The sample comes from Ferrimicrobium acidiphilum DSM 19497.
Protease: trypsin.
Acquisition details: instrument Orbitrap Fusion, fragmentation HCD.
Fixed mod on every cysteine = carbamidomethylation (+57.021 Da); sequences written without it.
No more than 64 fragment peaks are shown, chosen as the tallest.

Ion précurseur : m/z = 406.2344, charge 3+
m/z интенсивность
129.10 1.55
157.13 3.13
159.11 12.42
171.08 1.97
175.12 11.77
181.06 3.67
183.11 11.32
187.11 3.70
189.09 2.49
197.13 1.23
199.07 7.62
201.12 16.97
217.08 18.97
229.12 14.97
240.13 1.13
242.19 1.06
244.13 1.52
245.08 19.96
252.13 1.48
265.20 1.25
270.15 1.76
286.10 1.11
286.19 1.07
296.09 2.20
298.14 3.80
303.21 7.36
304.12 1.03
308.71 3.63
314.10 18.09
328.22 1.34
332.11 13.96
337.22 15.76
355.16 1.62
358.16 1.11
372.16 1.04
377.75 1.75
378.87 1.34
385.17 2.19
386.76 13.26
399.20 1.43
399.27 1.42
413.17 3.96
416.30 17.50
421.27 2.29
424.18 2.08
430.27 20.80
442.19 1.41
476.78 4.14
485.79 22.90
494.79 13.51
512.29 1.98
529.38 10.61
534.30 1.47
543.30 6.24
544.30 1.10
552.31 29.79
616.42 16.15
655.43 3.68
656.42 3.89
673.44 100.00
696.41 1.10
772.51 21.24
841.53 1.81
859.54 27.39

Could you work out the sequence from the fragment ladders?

A neutral mass of 1215.681 Da follows from the precursor at m/z 406.2344 with charge 3+.

y series from the C-terminal end, starting value H2O + H+ (19.018):
y1 175.12: +156.10 = R
y2 303.21: +128.09 = K
y3 416.30: +113.09 = L/I
y4 529.38: +113.08 = L/I
y5 616.42: +87.04 = S
y6 673.44: +57.02 = G
y7 772.51: +99.07 = V
y8 859.54: +87.03 = S
Mass difference, last y ion to MH+: 357.15 = residues left unassigned

b ladder, starting at 1.007 for a proton, read from the N-terminus:
b2 229.12: +228.11 = a gap that fits D + L/I, or E + V, or M + P (order open)
b3 358.16: +129.04 = E

What the steps support is [228.11]ESVGSLLKR; they leave the rest open. Mass does not tell L from I, so L stands for either.

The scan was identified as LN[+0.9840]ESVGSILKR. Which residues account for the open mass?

LN[+0.9840] accounts for the 228.11 gap (calc. 228.111).
Its calculated mass is 1215.682 Da, and the precursor gives 1215.681.

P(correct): 99%
Peak assignments: int. SV-CO (159.11); y1 (175.12); int. SV (187.11); int. ES-CO (189.09); int. ES-H2O (199.07); a2 (201.12); int. ES (217.08); b2 (229.12); int. LK (242.19); int. SVG (244.13); int. N[+0.9840]E (245.08); y4 2+ (265.20); y2-NH3 (286.19); y2 (303.21); y5 2+ (308.71); int. N[+0.9840]ES-H2O (314.10); y6-H2O 2+ (328.22); int. N[+0.9840]ES (332.11); y6 2+ (337.22); b3 (358.16); y7-H2O 2+ (377.75); y7 2+ (386.76); y3-NH3 (399.27); y3 (416.30); y8-H2O 2+ (421.27); y8 2+ (430.27); y9-H2O 2+ (485.79); y9 2+ (494.79); y4 (529.38); y10-H2O 2+ (543.30); y10 2+ (552.31); y5 (616.42); y6-H2O (655.43); y6-NH3 (656.42); y6 (673.44); y7 (772.51); y8-H2O (841.53); y8 (859.54)